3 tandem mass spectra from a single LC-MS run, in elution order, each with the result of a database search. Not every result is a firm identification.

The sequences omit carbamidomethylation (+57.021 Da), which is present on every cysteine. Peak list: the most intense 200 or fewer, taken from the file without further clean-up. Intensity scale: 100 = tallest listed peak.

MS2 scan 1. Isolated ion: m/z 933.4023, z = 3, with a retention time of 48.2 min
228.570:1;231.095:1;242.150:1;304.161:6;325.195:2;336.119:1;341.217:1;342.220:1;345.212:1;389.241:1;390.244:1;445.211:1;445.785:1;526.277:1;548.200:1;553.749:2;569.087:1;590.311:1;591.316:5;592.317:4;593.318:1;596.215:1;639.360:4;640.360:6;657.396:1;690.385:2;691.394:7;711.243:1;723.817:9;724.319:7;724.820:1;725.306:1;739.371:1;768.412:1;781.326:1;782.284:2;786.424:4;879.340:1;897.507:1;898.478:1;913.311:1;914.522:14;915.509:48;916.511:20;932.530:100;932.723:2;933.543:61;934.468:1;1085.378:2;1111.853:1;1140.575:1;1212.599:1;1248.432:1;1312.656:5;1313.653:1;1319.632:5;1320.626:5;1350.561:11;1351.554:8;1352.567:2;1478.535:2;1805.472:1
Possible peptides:
  IPDEN(deam)GHDRAEDPQDEQERMEER selected as M+2: about even, 60%
Fragment ions:
- y2, 304.161
- y11(2+), 723.817
- y12(2+), 781.326
- b8, 879.340
- b10(2+), 553.749
- b12, 1350.561
- p(3+), 932.723
- y11(2+)+i, 724.319
- y11(2+)+2i, 724.820
- b12+i, 1351.554
- b12+2i, 1352.567

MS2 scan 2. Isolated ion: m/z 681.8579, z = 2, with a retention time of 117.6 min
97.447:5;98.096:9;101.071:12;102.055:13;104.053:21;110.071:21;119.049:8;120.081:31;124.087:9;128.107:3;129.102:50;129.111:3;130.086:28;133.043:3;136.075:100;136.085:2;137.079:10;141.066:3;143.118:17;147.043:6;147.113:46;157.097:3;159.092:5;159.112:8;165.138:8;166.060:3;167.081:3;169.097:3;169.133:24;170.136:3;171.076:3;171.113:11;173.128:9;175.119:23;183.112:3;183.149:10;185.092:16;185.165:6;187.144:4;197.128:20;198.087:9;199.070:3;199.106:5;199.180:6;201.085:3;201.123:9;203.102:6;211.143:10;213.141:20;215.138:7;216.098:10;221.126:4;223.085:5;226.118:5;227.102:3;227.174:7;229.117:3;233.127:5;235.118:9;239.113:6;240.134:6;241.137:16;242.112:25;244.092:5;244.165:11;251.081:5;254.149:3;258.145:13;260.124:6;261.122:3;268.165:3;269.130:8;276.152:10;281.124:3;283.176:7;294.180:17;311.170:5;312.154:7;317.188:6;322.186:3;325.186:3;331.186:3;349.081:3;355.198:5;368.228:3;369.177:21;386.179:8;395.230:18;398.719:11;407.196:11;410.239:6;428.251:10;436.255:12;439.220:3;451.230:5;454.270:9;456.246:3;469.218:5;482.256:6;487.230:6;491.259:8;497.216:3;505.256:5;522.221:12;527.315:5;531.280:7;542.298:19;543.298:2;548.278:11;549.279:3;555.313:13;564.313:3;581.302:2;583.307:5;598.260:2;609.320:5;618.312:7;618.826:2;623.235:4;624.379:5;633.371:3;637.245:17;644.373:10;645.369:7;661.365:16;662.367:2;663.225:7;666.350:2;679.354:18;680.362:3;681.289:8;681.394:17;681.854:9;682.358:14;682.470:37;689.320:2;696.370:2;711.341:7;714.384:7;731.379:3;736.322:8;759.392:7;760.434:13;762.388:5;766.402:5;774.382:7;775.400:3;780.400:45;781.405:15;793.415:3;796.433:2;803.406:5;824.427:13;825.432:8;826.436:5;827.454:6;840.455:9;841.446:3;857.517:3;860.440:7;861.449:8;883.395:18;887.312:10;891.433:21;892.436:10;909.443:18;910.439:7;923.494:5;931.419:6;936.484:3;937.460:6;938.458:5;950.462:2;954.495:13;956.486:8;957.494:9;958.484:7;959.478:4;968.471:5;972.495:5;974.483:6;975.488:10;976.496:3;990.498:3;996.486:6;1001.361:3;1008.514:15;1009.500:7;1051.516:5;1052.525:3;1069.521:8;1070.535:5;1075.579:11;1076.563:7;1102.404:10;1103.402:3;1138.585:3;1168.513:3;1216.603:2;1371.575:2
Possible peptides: no confident match

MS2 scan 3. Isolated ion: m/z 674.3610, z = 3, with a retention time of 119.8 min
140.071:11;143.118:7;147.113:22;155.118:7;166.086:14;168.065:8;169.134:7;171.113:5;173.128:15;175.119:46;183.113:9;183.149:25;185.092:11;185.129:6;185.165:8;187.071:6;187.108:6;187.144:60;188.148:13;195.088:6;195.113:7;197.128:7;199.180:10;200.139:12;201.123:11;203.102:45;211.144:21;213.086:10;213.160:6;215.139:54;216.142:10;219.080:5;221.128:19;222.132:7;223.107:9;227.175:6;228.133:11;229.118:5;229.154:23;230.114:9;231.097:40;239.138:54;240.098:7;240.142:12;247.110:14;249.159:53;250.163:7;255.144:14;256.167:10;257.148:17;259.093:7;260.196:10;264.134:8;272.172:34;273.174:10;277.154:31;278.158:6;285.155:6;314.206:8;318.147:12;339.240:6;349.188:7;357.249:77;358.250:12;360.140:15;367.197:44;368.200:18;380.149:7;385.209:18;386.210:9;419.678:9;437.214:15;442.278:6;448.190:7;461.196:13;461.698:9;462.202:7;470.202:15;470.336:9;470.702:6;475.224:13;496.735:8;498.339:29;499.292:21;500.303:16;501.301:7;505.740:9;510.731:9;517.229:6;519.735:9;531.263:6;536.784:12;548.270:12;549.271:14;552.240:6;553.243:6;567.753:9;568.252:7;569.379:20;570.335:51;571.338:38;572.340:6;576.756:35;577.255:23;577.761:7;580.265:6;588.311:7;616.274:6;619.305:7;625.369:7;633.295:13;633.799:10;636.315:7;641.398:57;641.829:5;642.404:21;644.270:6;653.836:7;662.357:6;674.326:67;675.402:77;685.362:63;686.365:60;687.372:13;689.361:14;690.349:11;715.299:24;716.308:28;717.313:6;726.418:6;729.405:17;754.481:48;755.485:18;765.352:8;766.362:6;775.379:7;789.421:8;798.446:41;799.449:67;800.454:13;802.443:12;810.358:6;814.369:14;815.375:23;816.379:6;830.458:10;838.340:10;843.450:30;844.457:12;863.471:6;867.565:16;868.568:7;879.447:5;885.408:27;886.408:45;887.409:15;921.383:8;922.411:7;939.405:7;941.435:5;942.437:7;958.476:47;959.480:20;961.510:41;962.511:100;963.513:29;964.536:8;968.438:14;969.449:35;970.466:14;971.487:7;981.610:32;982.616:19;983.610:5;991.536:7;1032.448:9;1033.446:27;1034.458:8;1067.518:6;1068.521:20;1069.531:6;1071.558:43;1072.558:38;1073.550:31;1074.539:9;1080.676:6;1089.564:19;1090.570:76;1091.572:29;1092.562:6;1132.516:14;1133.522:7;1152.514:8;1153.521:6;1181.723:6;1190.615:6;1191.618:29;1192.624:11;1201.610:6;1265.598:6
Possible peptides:
  TEEFHGHTVNLLGNLPLK selected as M+2: almost certain, 99%
PTMs: none
Share of listed intensity explained: 21%
Bond coverage: 13 of 17
Taxon: Mus musculus
Fragment ions:
- y1, 147.113
- y2, 260.196
- y3, 357.249
- y4, 470.336
- y6, 641.398
- y7, 754.481
- y8, 867.565
- y9, 981.610
- y10, 1080.676
- y11, 1181.723
- b2, 231.097
- b3, 360.140
- b5, 644.270
- b7, 838.340
- b7(2+), 419.678
- b8(2+), 470.202
- b9(2+), 519.735
- b10, 1152.514
- b10(2+), 576.756
- b11, 1265.598
- b11(2+), 633.295
- b14(2+), 775.379
- y3-18, 339.240
- b2-18, 213.086
- b8-18, 921.383
- b8-18(2+), 461.196
- b9-18(2+), 510.731
- b10-18(2+), 567.753
- a2, 203.102
- a5, 616.274
- internal LGN, 285.155
- y3+i, 358.250
- b8-18(2+)+i, 461.698
- b8-18(2+)+2i, 462.202
- b8(2+)+i, 470.702
- b10-18(2+)+i, 568.252
- b10(2+)+i, 577.255
- b10(2+)+2i, 577.761
- b11(2+)+i, 633.799
- y6+i, 642.404
- y7+i, 755.485
- y8+i, 868.568
- y9+i, 982.616
- b10+i, 1153.521

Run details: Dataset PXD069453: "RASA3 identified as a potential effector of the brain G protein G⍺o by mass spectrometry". The sample was prepared from Mus musculus. The sample: material: whole brain lysate immunoprecipitate; treatment: anti-Gαo IP, GTPγS; dose: 100 µM nucleotide; extract: gel plug in-gel tryptic digest. Digestion of the proteins employed trypsin. Which instrument and fragmentation? Q Exactive Plus and HCD.